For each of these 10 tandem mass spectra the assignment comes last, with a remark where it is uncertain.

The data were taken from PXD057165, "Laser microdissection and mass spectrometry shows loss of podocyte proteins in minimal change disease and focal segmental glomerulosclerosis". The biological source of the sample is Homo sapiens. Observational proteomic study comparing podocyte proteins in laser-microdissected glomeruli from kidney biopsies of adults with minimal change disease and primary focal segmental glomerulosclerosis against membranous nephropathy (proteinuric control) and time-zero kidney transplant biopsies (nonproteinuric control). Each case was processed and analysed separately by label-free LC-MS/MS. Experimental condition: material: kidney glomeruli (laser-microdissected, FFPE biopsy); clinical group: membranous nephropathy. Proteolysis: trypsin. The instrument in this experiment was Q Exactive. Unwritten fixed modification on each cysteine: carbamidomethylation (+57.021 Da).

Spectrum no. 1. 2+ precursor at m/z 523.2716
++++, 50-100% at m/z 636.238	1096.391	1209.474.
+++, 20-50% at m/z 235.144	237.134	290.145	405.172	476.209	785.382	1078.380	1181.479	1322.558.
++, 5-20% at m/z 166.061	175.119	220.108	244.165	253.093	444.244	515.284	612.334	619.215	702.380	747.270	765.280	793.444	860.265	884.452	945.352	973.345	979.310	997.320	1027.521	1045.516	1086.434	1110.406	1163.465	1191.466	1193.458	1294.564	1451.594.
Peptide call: DHLEGLYAK, weak, 60%
Precursor neutral mass: 1044.529 Da
Matched peaks: [(793.444, "y7"), (253.093, "b2")]

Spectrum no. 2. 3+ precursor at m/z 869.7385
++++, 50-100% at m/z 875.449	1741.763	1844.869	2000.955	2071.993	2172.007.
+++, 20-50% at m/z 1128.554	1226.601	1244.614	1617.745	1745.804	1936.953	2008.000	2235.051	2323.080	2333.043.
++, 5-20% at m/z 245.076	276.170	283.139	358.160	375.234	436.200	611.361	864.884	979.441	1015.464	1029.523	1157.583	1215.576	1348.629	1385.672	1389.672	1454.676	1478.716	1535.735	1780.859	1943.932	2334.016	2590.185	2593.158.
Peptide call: FKCPECTAIDGLSLDQTHMVER, strong, 90%
Modified residues: only the fixed ones
Elemental formula: C109H175N31O37S3
Theoretical neutral mass: 2606.1927 Da
Species: Homo sapiens
Precursor neutral mass: 2606.194 Da
Matched peaks: [(2172.007, "y19"), (1128.554, "y9"), (1015.464, "y8"), (436.200, "b3"), (1215.576, "y10"), (276.170, "b2"), (1385.672, "y12")]

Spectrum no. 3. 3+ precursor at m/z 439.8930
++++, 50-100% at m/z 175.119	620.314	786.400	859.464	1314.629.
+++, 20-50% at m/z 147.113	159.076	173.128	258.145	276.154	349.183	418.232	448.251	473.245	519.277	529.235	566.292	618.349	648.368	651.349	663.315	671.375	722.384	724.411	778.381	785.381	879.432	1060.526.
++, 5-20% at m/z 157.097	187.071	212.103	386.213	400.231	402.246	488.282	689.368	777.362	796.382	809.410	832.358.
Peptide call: GSIGENQIKDEK, strong, 90%
Modified residues: none
Elemental formula: C54H92N16O22
Theoretical neutral mass: 1316.6572 Da
Species: Homo sapiens
Precursor neutral mass: 1316.657 Da
Matched peaks: [(258.145, "b3"), (147.113, "y1"), (519.277, "y4"), (1060.526, "y9"), (276.154, "y2")]

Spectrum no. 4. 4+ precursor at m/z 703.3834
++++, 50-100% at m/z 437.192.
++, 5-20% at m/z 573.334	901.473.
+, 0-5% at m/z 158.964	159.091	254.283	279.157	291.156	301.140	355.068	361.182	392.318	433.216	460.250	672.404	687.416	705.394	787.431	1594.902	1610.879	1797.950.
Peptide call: SDPKLQELMKVLIDWINDVLVGER, strong, 90%
Modified residues: none
Elemental formula: C126H208N32O38S
Theoretical neutral mass: 2809.5048 Da
Species: Homo sapiens
Precursor neutral mass: 2809.504 Da
Matched peaks: [(901.473, "y8"), (573.334, "y5"), (460.250, "y4"), (1610.879, "b14"), (672.404, "y6"), (787.431, "y7"), (361.182, "y3"), (159.091, "immonium W")]

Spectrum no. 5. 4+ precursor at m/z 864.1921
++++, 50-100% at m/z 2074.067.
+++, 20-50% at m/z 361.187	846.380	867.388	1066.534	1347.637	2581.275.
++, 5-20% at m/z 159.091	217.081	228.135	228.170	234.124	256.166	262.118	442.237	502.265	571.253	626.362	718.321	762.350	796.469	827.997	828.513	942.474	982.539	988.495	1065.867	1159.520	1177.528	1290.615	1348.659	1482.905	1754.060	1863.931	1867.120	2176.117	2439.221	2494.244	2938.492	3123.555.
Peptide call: NFVLQGTLSGDFTPITQGHTDELWGLAIHASK, strong, 90%
Modified residues: none
Elemental formula: C156H237N41O48
Theoretical neutral mass: 3452.7365 Da
Species: Homo sapiens
Precursor neutral mass: 3452.739 Da
Matched peaks: [(2074.067, "y19"), (361.187, "b3"), (2581.275, "y24"), (2494.244, "y23"), (1863.931, "y17"), (262.118, "b2"), (796.469, "y8"), (217.081, "internal TD"), (234.124, "a2"), (982.539, "y9"), (442.237, "y4"), (159.091, "immonium W"), (626.362, "y6")]

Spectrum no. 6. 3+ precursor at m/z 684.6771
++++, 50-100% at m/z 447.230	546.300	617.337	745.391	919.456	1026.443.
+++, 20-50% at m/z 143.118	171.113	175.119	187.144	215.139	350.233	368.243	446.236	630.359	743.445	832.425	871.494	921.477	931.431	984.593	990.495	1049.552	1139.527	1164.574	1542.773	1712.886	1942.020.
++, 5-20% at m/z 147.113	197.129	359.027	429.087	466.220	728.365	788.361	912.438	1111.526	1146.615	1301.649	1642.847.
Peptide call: LGNDFMGITLASSQAVSNAR, strong, 90%
Modified residues: none
Elemental formula: C86H142N26O30S
Theoretical neutral mass: 2051.0106 Da
Species: Homo sapiens
Precursor neutral mass: 2051.009 Da
Matched peaks: [(617.337, "y6"), (546.300, "y5"), (919.456, "y9"), (447.230, "y4"), (745.391, "y7"), (931.431, "b9-18"), (832.425, "y8"), (990.495, "y10"), (175.119, "y1"), (143.118, "a2"), (215.139, "internal IT"), (187.144, "internal IT-28"), (171.113, "b2"), (728.365, "y7-17"), (197.129, "internal IT-18")]

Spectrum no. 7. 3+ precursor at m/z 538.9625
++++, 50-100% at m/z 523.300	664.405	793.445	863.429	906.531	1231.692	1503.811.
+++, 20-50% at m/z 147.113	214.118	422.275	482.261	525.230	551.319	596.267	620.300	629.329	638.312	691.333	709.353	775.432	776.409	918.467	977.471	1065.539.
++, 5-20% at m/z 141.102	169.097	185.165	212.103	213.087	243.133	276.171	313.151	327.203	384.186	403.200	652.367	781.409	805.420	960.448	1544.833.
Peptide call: APNTPDILEIEFKK, very strong, 99%
Modified residues: none
Elemental formula: C74H119N17O23
Theoretical neutral mass: 1613.8665 Da
Species: Homo sapiens
Precursor neutral mass: 1613.866 Da
Matched peaks: [(793.445, "y6"), (1231.692, "y10"), (664.405, "y5"), (906.531, "y7"), (709.353, "b7"), (775.432, "y6-18"), (551.319, "y4"), (596.267, "b6"), (691.333, "b7-18"), (638.312, "internal PNTPDI"), (422.275, "y3"), (525.230, "internal PNTPD"), (147.113, "y1"), (213.087, "internal PD"), (313.151, "internal PNT"), (169.097, "b2"), (384.186, "b4"), (276.171, "internal FK"), (243.133, "internal LE"), (141.102, "a2"), (212.103, "internal PN")]

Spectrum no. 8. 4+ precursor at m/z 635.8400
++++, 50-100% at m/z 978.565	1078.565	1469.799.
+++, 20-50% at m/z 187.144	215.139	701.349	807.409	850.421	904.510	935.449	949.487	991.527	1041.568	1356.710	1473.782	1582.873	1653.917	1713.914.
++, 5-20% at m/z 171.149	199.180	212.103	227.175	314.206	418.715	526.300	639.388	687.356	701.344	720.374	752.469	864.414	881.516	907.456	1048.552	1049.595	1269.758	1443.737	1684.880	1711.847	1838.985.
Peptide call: TLVVCEGQALLDVTHSELTVTVR, strong, 90%
Modified residues: only the fixed ones
Elemental formula: C109H186N30O37S
Theoretical neutral mass: 2539.3316 Da
Species: Homo sapiens
Precursor neutral mass: 2539.331 Da
Matched peaks: [(1469.799, "y13"), (1356.710, "y12"), (1653.917, "y15"), (904.510, "y8"), (1041.568, "y9"), (1582.873, "y14"), (187.144, "a2"), (215.139, "b2"), (1838.985, "y17"), (314.206, "b3")]

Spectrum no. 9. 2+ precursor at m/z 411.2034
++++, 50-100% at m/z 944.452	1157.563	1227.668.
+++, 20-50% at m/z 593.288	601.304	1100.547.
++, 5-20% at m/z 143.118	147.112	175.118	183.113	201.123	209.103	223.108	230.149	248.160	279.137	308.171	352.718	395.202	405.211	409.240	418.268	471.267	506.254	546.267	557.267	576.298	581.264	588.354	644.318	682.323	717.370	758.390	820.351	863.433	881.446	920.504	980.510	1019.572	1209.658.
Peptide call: EVSTTER, strong, 90%
Modified residues: none
Elemental formula: C32H56N10O15
Theoretical neutral mass: 820.3927 Da
Species: Homo sapiens
Precursor neutral mass: 820.392 Da
Matched peaks: [(593.288, "y5"), (405.211, "y3"), (175.118, "y1"), (201.123, "a2"), (506.254, "y4")]

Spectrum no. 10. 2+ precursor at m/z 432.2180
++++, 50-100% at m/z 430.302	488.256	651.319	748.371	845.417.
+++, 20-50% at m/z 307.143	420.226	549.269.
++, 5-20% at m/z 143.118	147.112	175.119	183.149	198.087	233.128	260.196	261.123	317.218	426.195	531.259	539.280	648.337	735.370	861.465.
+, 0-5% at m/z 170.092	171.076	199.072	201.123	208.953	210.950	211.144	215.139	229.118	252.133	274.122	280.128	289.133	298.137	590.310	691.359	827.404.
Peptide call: QSVELCK, very strong, 99%
Modified residues: only the fixed ones
Elemental formula: C35H62N10O13S
Theoretical neutral mass: 862.4219 Da
Precursor neutral mass: 862.421 Da
Matched peaks: [(549.269, "y4"), (307.143, "y2"), (420.226, "y3"), (531.259, "y4-18"), (147.112, "y1"), (426.195, "b4-18"), (648.337, "y5"), (539.280, "b5-18"), (735.370, "y6"), (198.087, "b2-18"), (298.137, "b3-17"), (199.072, "b2-17"), (289.133, "y2-18")]